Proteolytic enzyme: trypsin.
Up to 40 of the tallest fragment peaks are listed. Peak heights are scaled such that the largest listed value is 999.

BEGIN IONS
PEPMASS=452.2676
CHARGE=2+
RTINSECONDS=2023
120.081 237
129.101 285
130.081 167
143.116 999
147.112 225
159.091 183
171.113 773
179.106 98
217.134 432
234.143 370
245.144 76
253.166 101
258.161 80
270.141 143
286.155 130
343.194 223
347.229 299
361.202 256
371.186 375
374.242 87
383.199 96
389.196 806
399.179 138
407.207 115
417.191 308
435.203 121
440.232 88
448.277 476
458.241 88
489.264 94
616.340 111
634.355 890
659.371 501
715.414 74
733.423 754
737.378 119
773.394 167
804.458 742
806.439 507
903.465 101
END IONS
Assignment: VAVWTLSK
Estimated probability: 99%
Also possible: -
PTMs: none; Formula: C43H70N10O11; Monoisotopic mass: 902.5226 Da; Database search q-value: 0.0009; Specificity: one end was not made by the enzyme; Residues whose order the peaks leave open: none
Matched peaks: y1-H2O 129.101, a2 143.116, y1 147.112, immonium W 159.091, b2 171.113, y2 234.143, internal VW-CO 258.161, internal VW 286.155, y3 347.229, y4 448.277, internal AVWT 458.241, y5-H2O 616.340, y5 634.355, y6-H2O 715.414, y6 733.423, y7 804.458